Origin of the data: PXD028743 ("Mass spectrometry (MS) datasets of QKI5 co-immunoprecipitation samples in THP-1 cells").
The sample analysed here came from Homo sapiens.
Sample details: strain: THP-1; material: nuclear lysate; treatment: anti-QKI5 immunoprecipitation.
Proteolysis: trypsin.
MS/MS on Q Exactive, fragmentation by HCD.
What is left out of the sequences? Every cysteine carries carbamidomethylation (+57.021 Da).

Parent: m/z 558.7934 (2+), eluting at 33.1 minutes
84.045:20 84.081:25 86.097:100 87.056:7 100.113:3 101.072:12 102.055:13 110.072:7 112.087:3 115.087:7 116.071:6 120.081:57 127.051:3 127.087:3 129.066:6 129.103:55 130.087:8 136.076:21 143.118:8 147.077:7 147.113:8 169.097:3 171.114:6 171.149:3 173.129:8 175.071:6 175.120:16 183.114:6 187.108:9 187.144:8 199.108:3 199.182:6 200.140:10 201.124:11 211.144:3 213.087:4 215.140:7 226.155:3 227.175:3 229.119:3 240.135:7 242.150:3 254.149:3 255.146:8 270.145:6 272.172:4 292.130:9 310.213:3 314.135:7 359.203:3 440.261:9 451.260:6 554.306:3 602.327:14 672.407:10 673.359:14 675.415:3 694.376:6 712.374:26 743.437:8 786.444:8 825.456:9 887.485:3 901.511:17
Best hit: SGFLGTNPAPR - firm
Modified residues: none | Molecular formula: C49H77N15O15 | Theoretical neutral mass: 1115.5724 Da | Precursor error: -0.1 ppm | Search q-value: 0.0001 | Species: Homo sapiens | Measured neutral mass: 1115.572 Da
Assigned peaks: [(86.097, "immonium L/I"), (87.056, "immonium N"), (112.087, "immonium R-17"), (120.081, "immonium F"), (127.051, "b_2-18"), (175.120, "y_1"), (255.146, "y_2-17"), (272.172, "y_2"), (292.130, "b_3"), (440.261, "y_4"), (554.306, "y_5"), (712.374, "y_7"), (825.456, "y_8")]